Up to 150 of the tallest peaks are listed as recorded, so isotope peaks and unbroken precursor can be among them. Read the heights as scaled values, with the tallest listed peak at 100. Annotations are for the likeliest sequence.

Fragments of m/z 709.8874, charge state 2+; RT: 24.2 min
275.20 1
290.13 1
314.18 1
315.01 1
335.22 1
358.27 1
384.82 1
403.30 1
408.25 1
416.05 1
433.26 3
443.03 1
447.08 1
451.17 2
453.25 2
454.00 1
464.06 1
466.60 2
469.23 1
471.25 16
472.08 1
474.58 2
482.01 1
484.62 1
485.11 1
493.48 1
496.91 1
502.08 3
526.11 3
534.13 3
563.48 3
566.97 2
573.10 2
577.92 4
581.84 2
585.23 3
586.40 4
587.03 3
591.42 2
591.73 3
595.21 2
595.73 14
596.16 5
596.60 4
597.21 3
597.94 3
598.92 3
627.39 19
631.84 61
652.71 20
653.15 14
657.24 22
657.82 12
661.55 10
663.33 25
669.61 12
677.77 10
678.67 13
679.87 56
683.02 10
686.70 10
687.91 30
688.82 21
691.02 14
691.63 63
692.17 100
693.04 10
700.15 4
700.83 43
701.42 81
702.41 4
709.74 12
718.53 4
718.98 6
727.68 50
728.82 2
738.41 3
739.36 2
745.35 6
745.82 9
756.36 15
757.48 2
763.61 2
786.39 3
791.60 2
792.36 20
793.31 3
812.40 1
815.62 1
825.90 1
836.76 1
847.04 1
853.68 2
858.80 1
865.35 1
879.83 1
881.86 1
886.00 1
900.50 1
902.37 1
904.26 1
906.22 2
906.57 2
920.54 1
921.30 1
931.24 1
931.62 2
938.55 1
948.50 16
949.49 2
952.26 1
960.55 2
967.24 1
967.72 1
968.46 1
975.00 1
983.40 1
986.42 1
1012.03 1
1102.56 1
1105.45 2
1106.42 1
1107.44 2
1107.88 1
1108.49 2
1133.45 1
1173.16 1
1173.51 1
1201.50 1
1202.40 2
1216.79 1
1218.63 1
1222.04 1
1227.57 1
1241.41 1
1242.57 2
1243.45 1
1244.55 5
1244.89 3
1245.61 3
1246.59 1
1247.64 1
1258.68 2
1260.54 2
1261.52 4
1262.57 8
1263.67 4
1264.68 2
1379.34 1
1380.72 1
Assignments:
471.25 → y4
627.39 → y5 +R
756.36 → y6 +E
433.26 → b1 +(tmtpro)-Q
663.33 → b3 +TE
792.36 → b4 +E
948.50 → b5 +R
1244.55 → b8 +PQA
453.25 → y4-H2O
738.41 → y6-H2O
700.83 → precursor-H2O++
472.08 → y4 M+1
757.48 → y6 M+1
793.31 → b4 M+1
949.49 → b5 M+1
Putative peptide: (tmtpro)-QTEERPQAR (confident)
Modified residues: a TMTpro tag on the N-terminus | Chemical formula: C52[13C]7H100N18[15N]2O20 | Calculated monoisotopic mass: 1417.7598 Da | Matched intensity: 17% | Backbone bonds with an ion: 5 of 8 | Protein: Tyrosine--tRNA ligase (tyrS, A0A291Q4S8) | Location: 285-293 | Stretches of unproven order: T2-E3, P6-A8

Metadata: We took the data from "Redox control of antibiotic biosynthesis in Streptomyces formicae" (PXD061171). Sample species: Streptomyces formicae. Sample conditions: material: whole-cell biomass; medium: SFM agar; time: 5 days growth. Digestion was done with trypsin. Recorded with CID fragmentation (instrument: Orbitrap Eclipse). The fragment scans are low resolution (about ±0.5 m/z).